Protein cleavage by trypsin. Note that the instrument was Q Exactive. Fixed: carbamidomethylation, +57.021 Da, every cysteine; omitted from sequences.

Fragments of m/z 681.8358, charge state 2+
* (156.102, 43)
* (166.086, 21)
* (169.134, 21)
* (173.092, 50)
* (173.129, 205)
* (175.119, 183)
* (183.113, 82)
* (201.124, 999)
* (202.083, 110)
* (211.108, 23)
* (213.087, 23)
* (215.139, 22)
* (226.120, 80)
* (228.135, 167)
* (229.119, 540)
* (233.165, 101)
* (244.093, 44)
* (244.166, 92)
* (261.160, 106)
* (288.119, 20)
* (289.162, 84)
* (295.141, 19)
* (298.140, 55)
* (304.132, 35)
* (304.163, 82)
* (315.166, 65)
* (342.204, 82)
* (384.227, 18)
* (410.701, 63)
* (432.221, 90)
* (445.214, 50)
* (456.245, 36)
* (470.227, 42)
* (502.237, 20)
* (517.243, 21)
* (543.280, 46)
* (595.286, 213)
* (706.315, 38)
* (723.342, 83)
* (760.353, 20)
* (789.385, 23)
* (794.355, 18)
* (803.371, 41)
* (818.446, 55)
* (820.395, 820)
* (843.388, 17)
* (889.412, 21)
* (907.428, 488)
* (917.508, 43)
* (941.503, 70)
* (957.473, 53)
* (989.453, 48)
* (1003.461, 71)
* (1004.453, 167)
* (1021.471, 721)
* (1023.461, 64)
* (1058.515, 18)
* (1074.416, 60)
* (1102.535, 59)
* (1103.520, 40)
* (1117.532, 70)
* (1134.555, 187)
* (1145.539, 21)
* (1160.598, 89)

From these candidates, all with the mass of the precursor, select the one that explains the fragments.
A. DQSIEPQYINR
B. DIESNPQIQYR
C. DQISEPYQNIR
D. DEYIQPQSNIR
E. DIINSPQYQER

Result: E, DIINSPQYQER.

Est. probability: 0.99
Assigned peaks:
* 175.119 = y1
* 201.124 = a2
* 202.083 = internal NS
* 211.108 = b2-H2O
* 226.120 = internal PQ
* 228.135 = internal IN
* 229.119 = b2
* 304.163 = y2
* 315.166 = internal INS
* 342.204 = b3
* 410.701 = y6++
* 432.221 = y3
* 445.214 = y7-H2O++
* 456.245 = b4
* 502.237 = y8-H2O++
* 517.243 = internal PQYQ
* 543.280 = b5
* 595.286 = y4
* 706.315 = y5-NH3
* 723.342 = y5
* 803.371 = y6-NH3
* 820.395 = y6
* 889.412 = y7-H2O
* 907.428 = y7
* 1003.461 = y8-H2O
* 1004.453 = y8-NH3
* 1021.471 = y8
* 1117.532 = y9-NH3
* 1134.555 = y9